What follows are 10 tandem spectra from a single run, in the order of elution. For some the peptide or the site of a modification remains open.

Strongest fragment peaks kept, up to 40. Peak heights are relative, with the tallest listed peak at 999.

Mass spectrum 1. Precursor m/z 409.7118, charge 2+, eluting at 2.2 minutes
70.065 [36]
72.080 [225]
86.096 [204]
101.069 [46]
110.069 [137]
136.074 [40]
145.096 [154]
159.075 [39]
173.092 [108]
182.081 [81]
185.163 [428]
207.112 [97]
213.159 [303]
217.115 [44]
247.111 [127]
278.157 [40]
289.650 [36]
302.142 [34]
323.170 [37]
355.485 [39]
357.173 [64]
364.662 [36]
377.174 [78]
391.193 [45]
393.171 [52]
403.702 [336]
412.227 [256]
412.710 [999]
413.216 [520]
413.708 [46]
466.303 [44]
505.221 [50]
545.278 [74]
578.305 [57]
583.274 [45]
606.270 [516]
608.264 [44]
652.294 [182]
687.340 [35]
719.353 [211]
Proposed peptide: VLDSAGEK
Chance of being right: 85%
Error: -11.1 ppm; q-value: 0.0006; Protein's organism: Pseudomonas putida
Peaks accounted for:
70.065 [36] "unassigned"
72.080 [225] "immonium V"
86.096 [204] "immonium L/I"
101.069 [46] "unassigned"
110.069 [137] "unassigned"
136.074 [40] "unassigned"
145.096 [154] "unassigned"
159.075 [39] "unassigned"
173.092 [108] "unassigned"
182.081 [81] "unassigned"
185.163 [428] "a2"
207.112 [97] "unassigned"
213.159 [303] "b2"
217.115 [44] "unassigned"
247.111 [127] "unassigned"
278.157 [40] "unassigned"
289.650 [36] "unassigned"
302.142 [34] "unassigned"
323.170 [37] "unassigned"
355.485 [39] "unassigned"
357.173 [64] "unassigned"
364.662 [36] "unassigned"
377.174 [78] "unassigned"
391.193 [45] "unassigned"
393.171 [52] "unassigned"
403.702 [336] "unassigned"
412.227 [256] "unassigned"
412.710 [999] "unassigned"
413.216 [520] "unassigned"
413.708 [46] "unassigned"
466.303 [44] "unassigned"
505.221 [50] "unassigned"
545.278 [74] "unassigned"
578.305 [57] "unassigned"
583.274 [45] "unassigned"
606.270 [516] "y6"
608.264 [44] "unassigned"
652.294 [182] "unassigned"
687.340 [35] "unassigned"
719.353 [211] "y7"

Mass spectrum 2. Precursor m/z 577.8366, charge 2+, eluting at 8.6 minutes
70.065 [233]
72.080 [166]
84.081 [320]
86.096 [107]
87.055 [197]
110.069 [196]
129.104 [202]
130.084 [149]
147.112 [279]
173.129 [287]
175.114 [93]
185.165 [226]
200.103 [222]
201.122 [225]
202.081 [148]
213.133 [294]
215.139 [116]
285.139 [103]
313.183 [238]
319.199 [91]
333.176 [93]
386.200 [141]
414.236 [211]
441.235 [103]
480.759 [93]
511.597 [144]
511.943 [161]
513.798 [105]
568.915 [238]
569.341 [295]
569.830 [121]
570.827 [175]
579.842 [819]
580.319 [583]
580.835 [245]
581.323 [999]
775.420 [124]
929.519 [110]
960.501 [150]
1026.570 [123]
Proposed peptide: none found

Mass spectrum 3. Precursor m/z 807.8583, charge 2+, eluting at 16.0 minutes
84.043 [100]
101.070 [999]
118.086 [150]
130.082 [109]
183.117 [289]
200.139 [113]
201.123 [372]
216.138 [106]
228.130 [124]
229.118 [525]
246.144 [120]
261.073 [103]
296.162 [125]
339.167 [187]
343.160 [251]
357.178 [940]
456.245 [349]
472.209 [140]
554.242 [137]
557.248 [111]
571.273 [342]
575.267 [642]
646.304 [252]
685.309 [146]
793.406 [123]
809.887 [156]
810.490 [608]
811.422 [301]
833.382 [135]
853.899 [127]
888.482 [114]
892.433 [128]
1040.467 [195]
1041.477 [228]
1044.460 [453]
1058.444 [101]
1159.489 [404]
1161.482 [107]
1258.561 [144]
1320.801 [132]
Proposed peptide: DLQVDPDWAPDESK
Chance of being right: 90%
Error: -11.7 ppm; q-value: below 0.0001; Protein's organism: Pseudomonas putida
Peaks accounted for:
84.043 [100] "immonium E-H2O"
101.070 [999] "immonium Q"
118.086 [150] "unassigned"
130.082 [109] "unassigned"
183.117 [289] "unassigned"
200.139 [113] "unassigned"
201.123 [372] "a2"
216.138 [106] "unassigned"
228.130 [124] "unassigned"
229.118 [525] "b2"
246.144 [120] "unassigned"
261.073 [103] "unassigned"
296.162 [125] "unassigned"
339.167 [187] "b3-H2O"
343.160 [251] "int(QVD)"
357.178 [940] "b3"
456.245 [349] "b4"
472.209 [140] "unassigned"
554.242 [137] "b5-NH3"
557.248 [111] "unassigned"
571.273 [342] "b5"
575.267 [642] "y5"
646.304 [252] "y6"
685.309 [146] "unassigned"
793.406 [123] "unassigned"
809.887 [156] "unassigned"
810.490 [608] "unassigned"
811.422 [301] "unassigned"
833.382 [135] "unassigned"
853.899 [127] "unassigned"
888.482 [114] "unassigned"
892.433 [128] "unassigned"
1040.467 [195] "b9"
1041.477 [228] "b9 isotope"
1044.460 [453] "y9"
1058.444 [101] "unassigned"
1159.489 [404] "y10"
1161.482 [107] "unassigned"
1258.561 [144] "y11"
1320.801 [132] "unassigned"

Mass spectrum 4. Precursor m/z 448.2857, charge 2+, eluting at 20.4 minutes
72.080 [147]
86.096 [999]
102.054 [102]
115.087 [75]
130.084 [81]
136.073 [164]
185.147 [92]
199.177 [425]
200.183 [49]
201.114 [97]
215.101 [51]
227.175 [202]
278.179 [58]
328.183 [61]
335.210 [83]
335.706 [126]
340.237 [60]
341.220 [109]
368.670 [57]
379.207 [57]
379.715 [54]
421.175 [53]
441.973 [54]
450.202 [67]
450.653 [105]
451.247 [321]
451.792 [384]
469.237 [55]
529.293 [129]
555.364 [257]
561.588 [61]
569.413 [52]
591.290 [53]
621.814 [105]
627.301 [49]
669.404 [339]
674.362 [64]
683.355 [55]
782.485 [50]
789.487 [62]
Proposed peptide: IINPLGIR
Chance of being right: 80%
Peaks accounted for:
72.080 [147] "unassigned"
86.096 [999] "immonium L/I"
102.054 [102] "unassigned"
115.087 [75] "unassigned"
130.084 [81] "unassigned"
136.073 [164] "unassigned"
185.147 [92] "unassigned"
199.177 [425] "a2"
200.183 [49] "unassigned"
201.114 [97] "unassigned"
215.101 [51] "unassigned"
227.175 [202] "b2"
278.179 [58] "y5 2+"
328.183 [61] "unassigned"
335.210 [83] "y6 2+"
335.706 [126] "unassigned"
340.237 [60] "unassigned"
341.220 [109] "b3"
368.670 [57] "unassigned"
379.207 [57] "unassigned"
379.715 [54] "unassigned"
421.175 [53] "unassigned"
441.973 [54] "unassigned"
450.202 [67] "unassigned"
450.653 [105] "unassigned"
451.247 [321] "unassigned"
451.792 [384] "unassigned"
469.237 [55] "unassigned"
529.293 [129] "unassigned"
555.364 [257] "y5"
561.588 [61] "unassigned"
569.413 [52] "unassigned"
591.290 [53] "unassigned"
621.814 [105] "unassigned"
627.301 [49] "unassigned"
669.404 [339] "y6"
674.362 [64] "unassigned"
683.355 [55] "unassigned"
782.485 [50] "y7"
789.487 [62] "unassigned"

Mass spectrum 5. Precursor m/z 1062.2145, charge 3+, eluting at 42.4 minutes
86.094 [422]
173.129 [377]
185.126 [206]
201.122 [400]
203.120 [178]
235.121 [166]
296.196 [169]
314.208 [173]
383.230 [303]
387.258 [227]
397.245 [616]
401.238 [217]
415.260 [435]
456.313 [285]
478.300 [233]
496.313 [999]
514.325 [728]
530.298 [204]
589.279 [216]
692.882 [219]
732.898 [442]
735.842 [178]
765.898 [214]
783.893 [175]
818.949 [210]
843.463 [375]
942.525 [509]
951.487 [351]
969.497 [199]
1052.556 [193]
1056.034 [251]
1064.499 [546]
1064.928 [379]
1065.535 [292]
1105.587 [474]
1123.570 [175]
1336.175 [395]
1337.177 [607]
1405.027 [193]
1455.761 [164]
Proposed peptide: TVITVPANGTVGTATVTAPDNVYVGTNDPVIK
Chance of being right: 90%
Error: -14.0 ppm; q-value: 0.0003; Protein's organism: Pseudomonas putida
Peaks accounted for:
86.094 [422] "immonium L/I"
173.129 [377] "a2"
185.126 [206] "unassigned"
201.122 [400] "b2"
203.120 [178] "unassigned"
235.121 [166] "unassigned"
296.196 [169] "b3-H2O"
314.208 [173] "b3"
383.230 [303] "unassigned"
387.258 [227] "a4"
397.245 [616] "b4-H2O"
401.238 [217] "unassigned"
415.260 [435] "b4"
456.313 [285] "y4"
478.300 [233] "unassigned"
496.313 [999] "b5-H2O"
514.325 [728] "b5"
530.298 [204] "unassigned"
589.279 [216] "unassigned"
692.882 [219] "unassigned"
732.898 [442] "unassigned"
735.842 [178] "unassigned"
765.898 [214] "y14 2+"
783.893 [175] "unassigned"
818.949 [210] "unassigned"
843.463 [375] "y8"
942.525 [509] "y9"
951.487 [351] "unassigned"
969.497 [199] "unassigned"
1052.556 [193] "unassigned"
1056.034 [251] "unassigned"
1064.499 [546] "unassigned"
1064.928 [379] "unassigned"
1065.535 [292] "unassigned"
1105.587 [474] "y10"
1123.570 [175] "unassigned"
1336.175 [395] "y27 2+"
1337.177 [607] "unassigned"
1405.027 [193] "unassigned"
1455.761 [164] "unassigned"

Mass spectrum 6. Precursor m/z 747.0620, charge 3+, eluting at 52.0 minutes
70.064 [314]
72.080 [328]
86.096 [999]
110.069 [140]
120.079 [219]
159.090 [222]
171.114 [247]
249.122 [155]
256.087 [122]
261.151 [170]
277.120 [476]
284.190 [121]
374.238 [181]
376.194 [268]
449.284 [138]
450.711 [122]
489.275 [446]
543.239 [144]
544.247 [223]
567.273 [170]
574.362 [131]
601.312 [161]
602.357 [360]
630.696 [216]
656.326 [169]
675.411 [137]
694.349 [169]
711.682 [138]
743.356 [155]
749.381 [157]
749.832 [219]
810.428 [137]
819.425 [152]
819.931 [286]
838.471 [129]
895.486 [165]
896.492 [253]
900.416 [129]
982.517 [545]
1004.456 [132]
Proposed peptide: FEVLIPSDGSVISGYTTVINK
Chance of being right: 99%
Error: -6.3 ppm; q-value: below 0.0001; Protein's organism: Pseudomonas putida
Peaks accounted for:
70.064 [314] "immonium P"
72.080 [328] "immonium V"
86.096 [999] "immonium L/I"
110.069 [140] "unassigned"
120.079 [219] "immonium F"
159.090 [222] "unassigned"
171.114 [247] "unassigned"
249.122 [155] "a2"
256.087 [122] "unassigned"
261.151 [170] "y2"
277.120 [476] "b2"
284.190 [121] "unassigned"
374.238 [181] "y3"
376.194 [268] "b3"
449.284 [138] "unassigned"
450.711 [122] "unassigned"
489.275 [446] "b4"
543.239 [144] "int(PSDGSV)"
544.247 [223] "unassigned"
567.273 [170] "unassigned"
574.362 [131] "y5"
601.312 [161] "unassigned"
602.357 [360] "b5"
630.696 [216] "unassigned"
656.326 [169] "unassigned"
675.411 [137] "y6"
694.349 [169] "unassigned"
711.682 [138] "unassigned"
743.356 [155] "unassigned"
749.381 [157] "unassigned"
749.832 [219] "unassigned"
810.428 [137] "y16-H2O 2+"
819.425 [152] "y16 2+"
819.931 [286] "y16 2+ isotope"
838.471 [129] "y7"
895.486 [165] "y8"
896.492 [253] "unassigned"
900.416 [129] "unassigned"
982.517 [545] "y9"
1004.456 [132] "unassigned"

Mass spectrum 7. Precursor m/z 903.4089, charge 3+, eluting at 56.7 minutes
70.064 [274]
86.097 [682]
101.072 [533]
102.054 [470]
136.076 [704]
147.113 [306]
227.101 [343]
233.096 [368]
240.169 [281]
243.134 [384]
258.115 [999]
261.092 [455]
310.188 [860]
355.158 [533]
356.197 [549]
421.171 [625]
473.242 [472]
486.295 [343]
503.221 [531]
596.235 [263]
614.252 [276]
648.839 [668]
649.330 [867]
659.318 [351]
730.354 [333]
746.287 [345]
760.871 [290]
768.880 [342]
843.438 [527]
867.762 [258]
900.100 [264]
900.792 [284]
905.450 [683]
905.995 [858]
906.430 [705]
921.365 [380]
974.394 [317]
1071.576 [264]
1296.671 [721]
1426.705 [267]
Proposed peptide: EMIEEMASAYQEPEQVIAWYYK
Chance of being right: 90%
Error: -5.1 ppm; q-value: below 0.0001; Protein's organism: Pseudomonas putida
Peaks accounted for:
70.064 [274] "immonium P"
86.097 [682] "immonium L/I"
101.072 [533] "immonium Q"
102.054 [470] "a1"
136.076 [704] "immonium Y"
147.113 [306] "y1"
227.101 [343] "int(EP)"
233.096 [368] "a2"
240.169 [281] "unassigned"
243.134 [384] "int(IE)"
258.115 [999] "unassigned"
261.092 [455] "b2"
310.188 [860] "unassigned"
355.158 [533] "unassigned"
356.197 [549] "unassigned"
421.171 [625] "int(YQE)"
473.242 [472] "y3"
486.295 [343] "unassigned"
503.221 [531] "b4"
596.235 [263] "unassigned"
614.252 [276] "b5-H2O"
648.839 [668] "y10 2+"
649.330 [867] "unassigned"
659.318 [351] "y4"
730.354 [333] "y5"
746.287 [345] "unassigned"
760.871 [290] "unassigned"
768.880 [342] "y12-NH3 2+"
843.438 [527] "y6"
867.762 [258] "unassigned"
900.100 [264] "unassigned"
900.792 [284] "unassigned"
905.450 [683] "unassigned"
905.995 [858] "unassigned"
906.430 [705] "unassigned"
921.365 [380] "b8"
974.394 [317] "b9-H2O"
1071.576 [264] "unassigned"
1296.671 [721] "y10"
1426.705 [267] "unassigned"

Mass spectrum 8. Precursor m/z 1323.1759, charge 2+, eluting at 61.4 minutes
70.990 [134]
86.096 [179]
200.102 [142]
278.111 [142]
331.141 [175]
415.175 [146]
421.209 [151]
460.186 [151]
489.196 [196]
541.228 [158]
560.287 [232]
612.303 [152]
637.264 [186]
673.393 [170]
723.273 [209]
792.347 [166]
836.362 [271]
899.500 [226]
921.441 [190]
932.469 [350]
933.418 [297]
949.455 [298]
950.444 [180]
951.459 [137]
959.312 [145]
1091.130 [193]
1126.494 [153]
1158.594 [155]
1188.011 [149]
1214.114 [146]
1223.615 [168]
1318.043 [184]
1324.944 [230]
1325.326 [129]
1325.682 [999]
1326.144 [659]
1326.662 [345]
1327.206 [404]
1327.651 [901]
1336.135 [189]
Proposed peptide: AQMNYDLIPSVIYTHPEIAWVGK
Chance of being right: 90%
Error: +0.5 ppm; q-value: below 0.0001
Peaks accounted for:
70.990 [134] "unassigned"
86.096 [179] "immonium L/I"
200.102 [142] "b2"
278.111 [142] "unassigned"
331.141 [175] "b3"
415.175 [146] "unassigned"
421.209 [151] "unassigned"
460.186 [151] "unassigned"
489.196 [196] "unassigned"
541.228 [158] "unassigned"
560.287 [232] "unassigned"
612.303 [152] "unassigned"
637.264 [186] "unassigned"
673.393 [170] "y6"
723.273 [209] "b6"
792.347 [166] "unassigned"
836.362 [271] "b7"
899.500 [226] "y8"
921.441 [190] "a8"
932.469 [350] "unassigned"
933.418 [297] "unassigned"
949.455 [298] "b8"
950.444 [180] "unassigned"
951.459 [137] "unassigned"
959.312 [145] "unassigned"
1091.130 [193] "unassigned"
1126.494 [153] "unassigned"
1158.594 [155] "unassigned"
1188.011 [149] "unassigned"
1214.114 [146] "unassigned"
1223.615 [168] "y21 2+"
1318.043 [184] "unassigned"
1324.944 [230] "unassigned"
1325.326 [129] "unassigned"
1325.682 [999] "unassigned"
1326.144 [659] "unassigned"
1326.662 [345] "unassigned"
1327.206 [404] "unassigned"
1327.651 [901] "b12-H2O"
1336.135 [189] "unassigned"

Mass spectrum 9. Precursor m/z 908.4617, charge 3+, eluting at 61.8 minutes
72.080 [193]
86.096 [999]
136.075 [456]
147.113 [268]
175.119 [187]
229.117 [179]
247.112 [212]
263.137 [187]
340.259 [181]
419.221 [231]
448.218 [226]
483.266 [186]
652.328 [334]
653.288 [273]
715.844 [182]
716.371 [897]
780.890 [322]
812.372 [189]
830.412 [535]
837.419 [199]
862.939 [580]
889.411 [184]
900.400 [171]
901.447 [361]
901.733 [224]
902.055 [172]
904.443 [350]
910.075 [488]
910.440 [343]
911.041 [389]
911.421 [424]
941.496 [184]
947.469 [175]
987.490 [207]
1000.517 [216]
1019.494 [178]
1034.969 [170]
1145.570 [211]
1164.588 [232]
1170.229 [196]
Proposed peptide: AAYLSDAQQASLDLLYVANPAPFER
Chance of being right: 60%
Could also be: AAYLSNAQQASLDLLYVANPAPFER via the M+1 peak 30%
Peaks accounted for (best match):
72.080 [193] "immonium V"
86.096 [999] "immonium L/I"
136.075 [456] "immonium Y"
147.113 [268] "unassigned"
175.119 [187] "y1"
229.117 [179] "unassigned"
247.112 [212] "unassigned"
263.137 [187] "unassigned"
340.259 [181] "unassigned"
419.221 [231] "b4"
448.218 [226] "int(YVAN)"
483.266 [186] "unassigned"
652.328 [334] "unassigned"
653.288 [273] "unassigned"
715.844 [182] "unassigned"
716.371 [897] "y6"
780.890 [322] "unassigned"
812.372 [189] "unassigned"
830.412 [535] "y7"
837.419 [199] "unassigned"
862.939 [580] "unassigned"
889.411 [184] "unassigned"
900.400 [171] "unassigned"
901.447 [361] "y8"
901.733 [224] "unassigned"
902.055 [172] "unassigned"
904.443 [350] "unassigned"
910.075 [488] "unassigned"
910.440 [343] "unassigned"
911.041 [389] "unassigned"
911.421 [424] "unassigned"
941.496 [184] "unassigned"
947.469 [175] "unassigned"
987.490 [207] "unassigned"
1000.517 [216] "y9"
1019.494 [178] "unassigned"
1034.969 [170] "unassigned"
1145.570 [211] "y10-H2O"
1164.588 [232] "unassigned"
1170.229 [196] "unassigned"

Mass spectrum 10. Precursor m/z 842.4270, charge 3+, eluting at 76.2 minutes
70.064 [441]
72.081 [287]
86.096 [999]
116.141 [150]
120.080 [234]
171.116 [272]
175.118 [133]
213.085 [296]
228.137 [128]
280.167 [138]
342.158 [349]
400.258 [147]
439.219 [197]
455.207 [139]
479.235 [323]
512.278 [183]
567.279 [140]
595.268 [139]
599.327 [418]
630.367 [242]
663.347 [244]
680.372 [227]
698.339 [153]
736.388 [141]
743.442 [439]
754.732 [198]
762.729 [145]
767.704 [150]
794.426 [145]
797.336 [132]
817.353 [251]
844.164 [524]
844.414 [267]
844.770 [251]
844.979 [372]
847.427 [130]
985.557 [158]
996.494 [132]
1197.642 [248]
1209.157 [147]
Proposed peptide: LNIGNPAPFGFEAPDEILQDVIR
Chance of being right: 90%
Error: -14.6 ppm; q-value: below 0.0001; Protein's organism: Pseudomonas putida
Peaks accounted for:
70.064 [441] "immonium P"
72.081 [287] "immonium V"
86.096 [999] "immonium L/I"
116.141 [150] "unassigned"
120.080 [234] "immonium F"
171.116 [272] "unassigned"
175.118 [133] "y1"
213.085 [296] "int(PD)"
228.137 [128] "b2"
280.167 [138] "unassigned"
342.158 [349] "unassigned"
400.258 [147] "unassigned"
439.219 [197] "unassigned"
455.207 [139] "unassigned"
479.235 [323] "unassigned"
512.278 [183] "b5"
567.279 [140] "unassigned"
595.268 [139] "unassigned"
599.327 [418] "y10 2+"
630.367 [242] "y5"
663.347 [244] "b7-NH3"
680.372 [227] "b7"
698.339 [153] "unassigned"
736.388 [141] "unassigned"
743.442 [439] "y6"
754.732 [198] "unassigned"
762.729 [145] "unassigned"
767.704 [150] "unassigned"
794.426 [145] "unassigned"
797.336 [132] "unassigned"
817.353 [251] "unassigned"
844.164 [524] "unassigned"
844.414 [267] "unassigned"
844.770 [251] "unassigned"
844.979 [372] "unassigned"
847.427 [130] "unassigned"
985.557 [158] "y8"
996.494 [132] "unassigned"
1197.642 [248] "y10"
1209.157 [147] "unassigned"

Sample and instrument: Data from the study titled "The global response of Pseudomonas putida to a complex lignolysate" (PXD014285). Sample: Pseudomonas putida KT2440. Sample conditions: strain: KT2440; material: cell pellet; time: 10 hours. enzyme=trypsin. The peptides were measured on 6550 iFunnel Q-TOF LC/MS.